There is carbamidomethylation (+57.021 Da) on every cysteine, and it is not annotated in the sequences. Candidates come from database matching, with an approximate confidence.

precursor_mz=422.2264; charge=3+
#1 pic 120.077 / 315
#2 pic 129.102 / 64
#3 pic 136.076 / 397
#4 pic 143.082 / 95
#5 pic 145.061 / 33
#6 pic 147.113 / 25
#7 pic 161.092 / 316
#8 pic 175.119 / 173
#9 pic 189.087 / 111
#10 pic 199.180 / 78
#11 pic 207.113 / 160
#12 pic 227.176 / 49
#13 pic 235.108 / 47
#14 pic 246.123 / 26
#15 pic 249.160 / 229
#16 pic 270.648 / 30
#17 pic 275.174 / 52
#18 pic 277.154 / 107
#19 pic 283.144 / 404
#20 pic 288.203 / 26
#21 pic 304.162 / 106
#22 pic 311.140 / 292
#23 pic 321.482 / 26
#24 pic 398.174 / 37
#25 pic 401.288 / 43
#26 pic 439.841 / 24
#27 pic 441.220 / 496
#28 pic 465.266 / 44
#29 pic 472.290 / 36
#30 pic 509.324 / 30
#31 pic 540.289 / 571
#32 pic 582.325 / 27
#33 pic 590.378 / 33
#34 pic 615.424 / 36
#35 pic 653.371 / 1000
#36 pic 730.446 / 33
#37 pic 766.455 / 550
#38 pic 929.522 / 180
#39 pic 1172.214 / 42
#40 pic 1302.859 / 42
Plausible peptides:
1. TSFYILVHER (99%)
Modified residues: none
Chemical formula: C59H89N15O16
Calculated monoisotopic mass: 1263.6612 Da
Precursor error: -3.0 ppm
Share of listed intensity explained: 84%
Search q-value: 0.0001
Marked peaks:
* 136.076 = imm Y
* 161.092 = a2
* 175.119 = y1
* 189.087 = b2
* 199.180 = int. IL-CO
* 207.113 = int. SF-CO
* 227.176 = int. IL
* 235.108 = int. SF
* 249.160 = int. YI-CO
* 270.648 = y4 2+
* 277.154 = int. YI
* 283.144 = int. FY-CO
* 304.162 = y2
* 311.140 = int. FY
* 398.174 = int. SFY
* 441.220 = y3
* 465.266 = y7 2+
* 540.289 = y4
* 653.371 = y5
* 766.455 = y6
* 929.522 = y7

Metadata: Sampled organism(s): Plasmodium falciparum 3D7. Experimental condition: strain: 3D7; material: schizont-stage parasites (saponin-lysed infected erythrocytes); treatment: vehicle (DMSO); time: 11 hours labelling, 34 to 45 hours post-invasion; medium: RPMI 1640 with Albumax II; extract: YnMyr-labelled proteins, neutravidin enriched. The digestion used trypsin. The peptides were measured on Q Exactive.